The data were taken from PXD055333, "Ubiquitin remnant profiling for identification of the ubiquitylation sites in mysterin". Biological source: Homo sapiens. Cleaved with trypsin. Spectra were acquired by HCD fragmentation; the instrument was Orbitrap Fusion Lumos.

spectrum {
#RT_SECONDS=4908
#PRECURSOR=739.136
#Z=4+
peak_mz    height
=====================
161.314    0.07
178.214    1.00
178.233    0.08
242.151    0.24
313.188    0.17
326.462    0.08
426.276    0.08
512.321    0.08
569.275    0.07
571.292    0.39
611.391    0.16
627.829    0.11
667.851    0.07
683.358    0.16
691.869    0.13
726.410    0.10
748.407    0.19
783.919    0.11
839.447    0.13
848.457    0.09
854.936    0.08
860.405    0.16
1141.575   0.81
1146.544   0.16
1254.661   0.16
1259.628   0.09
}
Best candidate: VGK[GG]LVDSSMDIQAIQLPALQYQHER (almost certain)
Elemental formula: C128H209N37O41S
Explained intensity: 69%
Bond coverage: 12 of 24
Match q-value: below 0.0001
From protein: Phospholipid-transporting ATPase ABCA3 (ABCA3, Q99758)
Species: Homo sapiens
Fragment ions: [(242.151, "internal IQ"), (313.188, "internal IQA"), (512.321, "b4"), (569.275, "y4"), (571.292, "y9^2"), (611.391, "b5"), (627.829, "y10^2"), (683.358, "y11-NH3^2"), (691.869, "y11^2"), (726.410, "b6"), (748.407, "y12^2"), (783.919, "y13^2"), (839.447, "y14-NH3^2"), (860.405, "y6"), (1141.575, "y9"), (1146.544, "b10"), (1254.661, "y10"), (1259.628, "b11")]